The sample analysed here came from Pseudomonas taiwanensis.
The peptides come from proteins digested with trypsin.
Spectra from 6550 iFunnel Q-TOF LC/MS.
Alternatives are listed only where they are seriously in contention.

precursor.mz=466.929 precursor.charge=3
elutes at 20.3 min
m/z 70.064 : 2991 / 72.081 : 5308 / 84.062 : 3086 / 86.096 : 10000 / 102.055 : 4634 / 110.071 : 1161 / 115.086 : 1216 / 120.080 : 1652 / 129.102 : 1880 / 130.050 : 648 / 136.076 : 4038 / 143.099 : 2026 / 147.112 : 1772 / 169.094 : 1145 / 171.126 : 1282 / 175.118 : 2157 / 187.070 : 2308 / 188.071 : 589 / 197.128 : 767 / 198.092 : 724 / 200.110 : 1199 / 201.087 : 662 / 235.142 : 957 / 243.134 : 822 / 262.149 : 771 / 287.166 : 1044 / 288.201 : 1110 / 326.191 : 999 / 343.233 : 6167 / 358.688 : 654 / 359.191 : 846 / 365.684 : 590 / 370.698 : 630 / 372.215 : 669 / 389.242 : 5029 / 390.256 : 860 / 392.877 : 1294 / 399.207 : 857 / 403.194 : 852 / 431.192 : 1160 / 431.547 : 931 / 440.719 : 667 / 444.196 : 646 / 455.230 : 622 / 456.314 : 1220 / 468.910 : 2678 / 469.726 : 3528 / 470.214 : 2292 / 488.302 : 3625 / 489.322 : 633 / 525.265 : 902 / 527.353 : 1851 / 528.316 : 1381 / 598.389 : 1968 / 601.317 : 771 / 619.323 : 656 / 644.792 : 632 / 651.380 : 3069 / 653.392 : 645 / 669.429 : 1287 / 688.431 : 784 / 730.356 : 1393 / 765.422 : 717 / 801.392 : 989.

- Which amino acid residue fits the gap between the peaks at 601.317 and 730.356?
  Gap 129.039: glutamate (E), residue mass 129.043.

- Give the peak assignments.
  147.112 [y1], 343.233 [y3], 456.314 [y4], 527.353 [y5], 598.389 [y6], 669.429 [y7], 359.191 [b3], 601.317 [b5], 730.356 [b6], 365.684 [b6++], 801.392 [b7], 129.102 [y1-H2O], 70.064 [imm P], 72.081 [imm V], 86.096 [imm L/I], 102.055 [imm E]

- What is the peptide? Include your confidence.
  1. TKEELEAAAIPVK 0.99

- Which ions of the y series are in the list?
  y1, y3, y4, y5, y6 and y7.